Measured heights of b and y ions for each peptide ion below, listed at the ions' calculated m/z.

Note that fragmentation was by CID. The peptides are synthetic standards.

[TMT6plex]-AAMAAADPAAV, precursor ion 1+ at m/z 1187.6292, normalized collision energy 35
372.244; 3 b2
503.285; 7 b3
574.322; 9 b4
645.359; 11 b5
716.396; 11 b6
831.423; 100 b7
928.476; 1 b8
999.513; 7 b9
1070.550; 13 b10

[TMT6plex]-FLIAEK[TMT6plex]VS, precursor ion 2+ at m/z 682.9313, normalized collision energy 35
377.239; 24 b1
490.323; 31 b2
562.376; 17 y3
580.876; 74 b6 2+
603.407; 35 b3
630.410; 100 b7 2+
691.419; 8 y4
762.456; 36 y5
803.486; 16 b5
875.540; 24 y6
988.624; 24 y7

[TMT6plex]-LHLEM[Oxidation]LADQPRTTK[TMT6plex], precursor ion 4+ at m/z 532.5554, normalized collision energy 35
240.660; 3 b2 2+
297.202; 5 b3 2+
343.254; 3 b1
361.724; 21 b4 2+
376.276; 1 y1
416.266; 7 y5 2+
435.241; 27 b5 2+
469.261; 6 y10 3+
480.313; 84 b2
491.783; 14 b6 2+
512.275; 7 y11 3+
517.283; 100 b11 3+
537.809; 9 y7 2+
550.966; 1 b12 3+
573.327; 42 y8 2+
578.371; 2 y3
584.815; 26 b8 2+
593.397; 9 b3
629.869; 39 y9 2+
648.845; 1 b9 2+
703.387; 43 y10 2+
722.440; 4 b4
767.908; 9 y11 2+